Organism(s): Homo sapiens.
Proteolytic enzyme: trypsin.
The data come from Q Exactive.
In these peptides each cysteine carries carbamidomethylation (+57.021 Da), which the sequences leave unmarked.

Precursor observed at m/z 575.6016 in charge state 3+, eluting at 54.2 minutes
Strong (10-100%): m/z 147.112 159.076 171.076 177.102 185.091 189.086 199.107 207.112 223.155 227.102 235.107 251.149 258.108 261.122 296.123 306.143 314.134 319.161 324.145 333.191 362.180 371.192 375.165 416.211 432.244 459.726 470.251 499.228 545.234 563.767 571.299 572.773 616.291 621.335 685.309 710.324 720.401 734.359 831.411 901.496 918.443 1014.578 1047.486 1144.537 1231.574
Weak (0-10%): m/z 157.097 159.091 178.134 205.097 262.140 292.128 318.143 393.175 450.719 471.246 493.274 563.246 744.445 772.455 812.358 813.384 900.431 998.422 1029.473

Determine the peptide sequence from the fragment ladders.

The precursor has m/z 575.6016 and charge 3+, which gives a neutral mass of 1723.783 Da.

The y ions, taken from the C-terminus, build up from water plus a proton (19.018):
y1 147.112: +128.094 = K
y2 333.191: +186.079 = W
y3 470.251: +137.060 = H
y4 571.299: +101.048 = T
y5 734.359: +163.060 = Y
y6 831.411: +97.052 = P
y7 918.443: +87.032 = S
y8 1047.486: +129.043 = E
y9 1144.537: +97.051 = P
y10 1231.574: +87.037 = S
Step from the final y ion to the whole peptide (MH+): 493.22 = a gap of unknown composition

b ladder as read from the N-terminus, with a proton (1.007) as the base:
b2 159.076: +158.069 = a gap that may be A + S, or G + T (this step gives no order)
b3 306.143: +147.067 = F
b4 393.175: +87.032 = S

Joining the ladders at b 393.175 and y 1231.574: 101.05 = T

These steps get as far as <gap 158.069>FSTSPESPYTHWK, leaving the gaps open.

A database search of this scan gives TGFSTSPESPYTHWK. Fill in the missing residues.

The gap of 158.069 is TG, calculated 158.069.
Total: 1723.784 Da calculated, 1723.783 Da from the precursor.

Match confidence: very strong
Annotated peaks: y1+ 147.112; int(SP-CO) 157.097; b2+ 159.076; Imm-W 159.091; int(ST-H2O) 171.076; int(GF-CO) 177.102; int(SP) 185.091; int(ST) 189.086; int(PE-CO) 199.107; int(GF) 205.097; int(FS-CO) 207.112; int(PE) 227.102; int(FS) 235.107; int(PY) 261.122; int(GFS) 292.128; int(SPE-H2O) 296.123; b3+ 306.143; int(SPE) 314.134; int(HW) 324.145; y2+ 333.191; b4-H2O+ 375.165; b4+ 393.175; y6++ 416.211; y7-H2O++ 450.719; y7++ 459.726; y3+ 470.251; int(PYTH) 499.228; b6-H2O+ 563.246; y9-H2O++ 563.767; y4+ 571.299; y9++ 572.773; y10++ 616.291; int(PYTHW) 685.309; y12++ 710.324; y5+ 734.359; y6+ 831.411; y7-H2O+ 900.431; y7+ 918.443; y8-H2O+ 1029.473; y8+ 1047.486; y9+ 1144.537; y10+ 1231.574